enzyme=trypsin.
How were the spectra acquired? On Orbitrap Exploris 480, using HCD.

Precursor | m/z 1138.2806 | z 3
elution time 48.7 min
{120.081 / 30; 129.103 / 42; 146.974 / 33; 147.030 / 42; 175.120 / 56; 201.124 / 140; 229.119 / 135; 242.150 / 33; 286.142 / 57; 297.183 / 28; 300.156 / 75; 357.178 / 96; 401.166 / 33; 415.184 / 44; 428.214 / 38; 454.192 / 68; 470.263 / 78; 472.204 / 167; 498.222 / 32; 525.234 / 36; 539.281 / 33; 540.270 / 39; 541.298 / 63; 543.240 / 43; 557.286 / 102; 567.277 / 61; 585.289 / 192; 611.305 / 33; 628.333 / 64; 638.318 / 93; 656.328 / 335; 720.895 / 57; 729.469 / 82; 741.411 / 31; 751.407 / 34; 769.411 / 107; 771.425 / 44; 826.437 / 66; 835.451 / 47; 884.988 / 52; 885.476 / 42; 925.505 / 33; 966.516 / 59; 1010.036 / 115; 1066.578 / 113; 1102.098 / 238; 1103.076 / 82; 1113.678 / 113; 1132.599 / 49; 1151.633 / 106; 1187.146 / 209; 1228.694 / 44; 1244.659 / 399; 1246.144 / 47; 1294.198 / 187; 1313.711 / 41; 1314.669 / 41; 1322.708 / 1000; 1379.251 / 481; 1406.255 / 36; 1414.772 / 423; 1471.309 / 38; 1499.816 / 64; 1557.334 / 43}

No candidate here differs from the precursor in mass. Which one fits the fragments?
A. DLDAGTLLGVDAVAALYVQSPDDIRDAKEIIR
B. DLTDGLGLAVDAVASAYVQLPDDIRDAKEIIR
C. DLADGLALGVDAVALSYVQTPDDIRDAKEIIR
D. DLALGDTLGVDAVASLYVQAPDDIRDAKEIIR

Answer: C (DLADGLALGVDAVALSYVQTPDDIRDAKEIIR). The b and y ion matches total 10 for A, 6 for B, 31 for C and 11 for D.

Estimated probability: 99%
Peak assignments: 175.120 y1, 201.124 a2, 229.119 b2, 242.150 internal GLA, 286.142 internal DGL, 300.156 b3, 357.178 internal LADG, 415.184 b4, 454.192 b5-H2O, 472.204 b5, 567.277 b6-H2O, 585.289 b6, 628.333 a7, 638.318 b7-H2O, 656.328 b7, 720.895 y12 2+, 729.469 y6, 751.407 b8-H2O, 769.411 b8, 771.425 y13 2+, 826.437 b9, 835.451 y14 2+, 884.988 y15 2+, 925.505 b10, 966.516 y16 2+, 1010.036 y17 2+, 1066.578 y18 2+, 1102.098 y19 2+, 1113.678 y9, 1132.599 precursor-NH3 3+, 1151.633 y20 2+, 1187.146 y21 2+, 1228.694 y10, 1244.659 y22 2+, 1294.198 y23 2+, 1313.711 y24-H2O 2+, 1322.708 y24 2+, 1379.251 y25 2+, 1406.255 y26-NH3 2+, 1414.772 y26 2+, 1471.309 y27 2+, 1499.816 y28 2+, 1557.334 y29 2+